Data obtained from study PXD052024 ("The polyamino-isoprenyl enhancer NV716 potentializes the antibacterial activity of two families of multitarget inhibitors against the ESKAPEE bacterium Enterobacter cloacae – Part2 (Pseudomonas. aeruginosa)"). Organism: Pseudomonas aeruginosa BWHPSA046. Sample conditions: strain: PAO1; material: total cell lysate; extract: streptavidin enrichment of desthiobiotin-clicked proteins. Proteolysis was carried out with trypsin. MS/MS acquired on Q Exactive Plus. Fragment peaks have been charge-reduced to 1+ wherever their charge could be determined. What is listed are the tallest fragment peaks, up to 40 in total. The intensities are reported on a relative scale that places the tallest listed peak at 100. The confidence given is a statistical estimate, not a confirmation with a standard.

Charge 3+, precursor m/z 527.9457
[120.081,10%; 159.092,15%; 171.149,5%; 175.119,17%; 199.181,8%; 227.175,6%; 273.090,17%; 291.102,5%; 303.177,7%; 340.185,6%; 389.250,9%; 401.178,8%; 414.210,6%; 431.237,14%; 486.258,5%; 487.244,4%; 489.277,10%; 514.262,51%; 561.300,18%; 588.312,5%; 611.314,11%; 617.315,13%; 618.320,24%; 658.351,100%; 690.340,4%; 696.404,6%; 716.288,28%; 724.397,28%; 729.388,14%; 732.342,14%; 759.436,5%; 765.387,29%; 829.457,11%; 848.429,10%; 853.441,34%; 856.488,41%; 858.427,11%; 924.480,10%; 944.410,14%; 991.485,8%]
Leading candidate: RDEIPLEAPGDTLR
Probability: 0.99
PTMs: none
Theoretical neutral mass: 1580.8158 Da
Error: -0.4 ppm
Share of listed intensity explained: 51%
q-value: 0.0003
Stretches of unproven order: R1-E3, G10-D11, T12-L13
What each peak is: y6+ (658.351); b4+ (514.262); b7+ (853.441); b6+ (724.397); y5+ (561.300); y1+ (175.119); y7+ (729.388); b5+ (611.314); y8+ (858.427); b8+ (924.480); y3+ (389.250); b3+ (401.178); int EIP (340.185); a6+ (696.404); y9++ (486.258)